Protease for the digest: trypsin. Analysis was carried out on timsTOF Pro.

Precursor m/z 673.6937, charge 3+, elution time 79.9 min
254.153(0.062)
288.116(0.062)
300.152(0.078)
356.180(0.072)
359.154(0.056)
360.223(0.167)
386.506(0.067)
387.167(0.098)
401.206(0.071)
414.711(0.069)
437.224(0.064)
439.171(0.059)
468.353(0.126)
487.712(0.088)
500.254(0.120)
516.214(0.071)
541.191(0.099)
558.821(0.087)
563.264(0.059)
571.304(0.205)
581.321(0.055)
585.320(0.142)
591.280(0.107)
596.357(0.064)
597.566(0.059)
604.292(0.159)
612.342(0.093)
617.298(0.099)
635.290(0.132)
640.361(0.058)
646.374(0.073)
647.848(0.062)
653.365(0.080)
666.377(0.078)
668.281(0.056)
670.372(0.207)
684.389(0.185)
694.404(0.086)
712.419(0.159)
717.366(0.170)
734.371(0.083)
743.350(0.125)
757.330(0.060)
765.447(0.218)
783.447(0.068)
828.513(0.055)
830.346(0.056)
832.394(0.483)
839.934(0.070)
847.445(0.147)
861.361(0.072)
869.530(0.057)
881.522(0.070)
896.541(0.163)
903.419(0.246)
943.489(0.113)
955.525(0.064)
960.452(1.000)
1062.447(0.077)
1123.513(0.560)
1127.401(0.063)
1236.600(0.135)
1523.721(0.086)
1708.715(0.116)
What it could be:
1) VIVLADTALYGADLDEAAAK - strong, 90%
Modifications: none; Calculated monoisotopic mass: 2018.0572 Da; Matched intensity: 48%; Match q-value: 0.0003; Measured neutral mass: 2018.059 Da
Fragment matches:
  288.116 internal-ADT
  300.152 internal-LAD
  359.154 internal-ADTA
  360.223 y4
  604.292 y6
  694.404 b7-H2O
  712.419 b7
  717.366 y7
  765.447 b8-H2O
  783.447 b8
  832.394 y8
  896.541 b9
  903.419 y9
  960.452 y10
  1123.513 y11
  1236.600 y12
  1523.721 y15